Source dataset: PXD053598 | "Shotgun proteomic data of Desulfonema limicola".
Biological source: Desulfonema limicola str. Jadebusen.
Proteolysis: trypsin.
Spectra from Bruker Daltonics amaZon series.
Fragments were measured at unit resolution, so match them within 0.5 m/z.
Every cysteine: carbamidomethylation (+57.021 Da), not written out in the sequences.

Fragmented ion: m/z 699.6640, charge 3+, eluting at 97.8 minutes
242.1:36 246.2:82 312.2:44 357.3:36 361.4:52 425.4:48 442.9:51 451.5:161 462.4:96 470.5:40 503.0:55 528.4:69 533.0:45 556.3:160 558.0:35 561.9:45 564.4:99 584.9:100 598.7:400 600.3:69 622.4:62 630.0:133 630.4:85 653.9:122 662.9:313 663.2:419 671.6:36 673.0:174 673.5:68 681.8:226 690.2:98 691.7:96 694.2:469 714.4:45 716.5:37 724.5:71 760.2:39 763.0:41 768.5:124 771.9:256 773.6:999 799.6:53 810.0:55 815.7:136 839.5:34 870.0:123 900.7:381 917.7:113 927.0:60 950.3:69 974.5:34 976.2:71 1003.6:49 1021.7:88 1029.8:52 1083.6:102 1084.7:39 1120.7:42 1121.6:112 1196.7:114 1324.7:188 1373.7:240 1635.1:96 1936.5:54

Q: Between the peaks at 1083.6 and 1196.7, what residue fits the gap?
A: The difference is 113.1, which corresponds to leucine or isoleucine (L/I), residue mass 113.1.

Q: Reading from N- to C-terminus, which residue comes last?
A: Lysine, symbol K.

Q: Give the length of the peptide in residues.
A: 19 residues in total.

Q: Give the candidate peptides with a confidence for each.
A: LANPCPADEDIQPTITDVK
Conf.: 99%
Lower-ranked matches: -

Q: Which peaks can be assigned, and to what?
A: 246.2 (y2 +VK); 361.4 (y3 +D); 462.4 (y4 +T); 773.6 (y7 +PTI); 451.5 (y8²⁺ +Q); 630.0 (y11²⁺ +EDI); 1373.7 (y12 +D); 771.9 (y14²⁺ +PA); 556.3 (b5); 724.5 (b7 +PA); 839.5 (b8 +D); 1083.6 (b10 +ED); 1196.7 (b11 +I); 598.7 (b11²⁺); 1324.7 (b12 +Q); 663.2 (b12²⁺); 976.2 (b18²⁺); 653.9 (b12-H2O²⁺); 917.7 (b17-H2O²⁺); 528.4 (a5); 1084.7 (b10+i)

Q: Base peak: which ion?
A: Peak at m/z 773.6, assigned y7: the last 7 residues (PTITDVK), charge 1+.

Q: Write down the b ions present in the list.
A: b5, b7, b8, b10, b11, b12 and b18.

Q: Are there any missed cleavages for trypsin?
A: None were missed.

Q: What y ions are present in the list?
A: y2, y3, y4, y7, y8, y11, y12 and y14.